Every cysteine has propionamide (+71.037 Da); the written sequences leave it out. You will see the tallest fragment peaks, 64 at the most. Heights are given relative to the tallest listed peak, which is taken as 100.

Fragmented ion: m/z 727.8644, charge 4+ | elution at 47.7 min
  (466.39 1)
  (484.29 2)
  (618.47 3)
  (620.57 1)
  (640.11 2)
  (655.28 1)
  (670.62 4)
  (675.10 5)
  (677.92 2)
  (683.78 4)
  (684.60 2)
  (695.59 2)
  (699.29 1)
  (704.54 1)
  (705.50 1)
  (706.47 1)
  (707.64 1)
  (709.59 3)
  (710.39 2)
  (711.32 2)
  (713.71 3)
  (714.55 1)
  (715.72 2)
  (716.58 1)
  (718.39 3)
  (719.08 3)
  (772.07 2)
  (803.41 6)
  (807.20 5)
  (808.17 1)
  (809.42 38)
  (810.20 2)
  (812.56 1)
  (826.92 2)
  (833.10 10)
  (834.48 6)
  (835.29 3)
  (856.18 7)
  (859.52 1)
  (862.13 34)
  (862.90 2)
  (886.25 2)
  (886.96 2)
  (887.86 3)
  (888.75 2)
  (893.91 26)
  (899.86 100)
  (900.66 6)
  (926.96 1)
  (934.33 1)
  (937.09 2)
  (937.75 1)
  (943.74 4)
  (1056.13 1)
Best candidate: VIISAPAKNEDGTFVMGVNEDKYDPAK
Confidence: 90%
Competing matches: none close
Mods: none | Formula: C128H202N32O43S | Theoretical neutral mass: 2907.4324 Da | Backbone bonds with an ion: 8 of 26 | Measured neutral mass: 2907.428 Da | Stretches of unproven order: V1-I2, P6-E10, D11-T13, F14-V15, G17-K27
Marked peaks: y11++ (618.47); y12++ (683.78); y14++ (807.20); y22+++ (809.42); y23+++ (833.10); y24+++ (862.13); y25-NH3+++ or y25-H2O+++ (893.91); y25+++ (899.86); y17++ (943.74)

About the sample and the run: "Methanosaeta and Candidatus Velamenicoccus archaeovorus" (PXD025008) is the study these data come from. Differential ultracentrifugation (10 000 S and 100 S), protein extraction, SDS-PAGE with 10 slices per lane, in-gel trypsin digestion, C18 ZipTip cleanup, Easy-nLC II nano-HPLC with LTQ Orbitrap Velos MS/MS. Conditions of this sample: run type: fraction series; organism: Methanosaeta and Candidatus Velamenicoccus archaeovorus (enrichment culture); material: cells; medium: methanogenic medium with limonene as carbon source; fraction: gel slice 10. The digestion used trypsin. MS instrument: LTQ Orbitrap Velos | fragmentation: CID. Fragments were measured at unit resolution, so match them within 0.5 m/z.